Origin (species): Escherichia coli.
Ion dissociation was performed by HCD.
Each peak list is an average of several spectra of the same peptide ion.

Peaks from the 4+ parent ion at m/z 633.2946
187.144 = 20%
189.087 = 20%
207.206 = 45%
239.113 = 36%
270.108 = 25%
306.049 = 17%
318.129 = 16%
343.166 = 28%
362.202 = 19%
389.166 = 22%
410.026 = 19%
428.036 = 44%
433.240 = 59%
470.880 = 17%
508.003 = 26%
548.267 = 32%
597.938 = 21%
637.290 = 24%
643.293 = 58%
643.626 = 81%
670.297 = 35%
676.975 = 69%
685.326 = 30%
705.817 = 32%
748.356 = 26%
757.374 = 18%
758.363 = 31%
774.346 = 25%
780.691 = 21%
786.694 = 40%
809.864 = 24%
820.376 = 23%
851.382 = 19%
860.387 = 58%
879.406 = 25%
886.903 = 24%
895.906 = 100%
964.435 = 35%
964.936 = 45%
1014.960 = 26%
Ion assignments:
239.11,int(TH)
270.11,b3-H2O
318.13,int(TDT)
343.17,y7^2
362.20,y4
389.17,b4
433.24,y5
470.88,y13^3
548.27,y6
643.29,y18^3
643.63,y18^3 isotope
670.30,y12^2
676.98,y19^3
685.33,y7
705.82,y13^2
748.36,y21^3
774.35,y14^2
786.69,y22^3
809.86,y15^2
820.38,y23^3
851.38,y16-H2O^2
860.39,y16^2
879.41,y9
886.90,y17-H2O^2
895.91,y17^2
964.44,y18^2
964.94,y18^2 isotope
1014.96,y19^2
Match: ATDTLTHATAHAHEH[Carbamidomethyl]GHHDAGGTK [40%]; else ATDTLTHATAHAH[Carbamidomethyl]EHGHHDAGGTK [40%]; else ATDTLTHATAHAHEHGH[Carbamidomethyl]HDAGGTK [10%]; else ATDTLTHATAHAHE[Carbamidomethyl]HGHHDAGGTK [5%]
The site of the modification is ambiguous.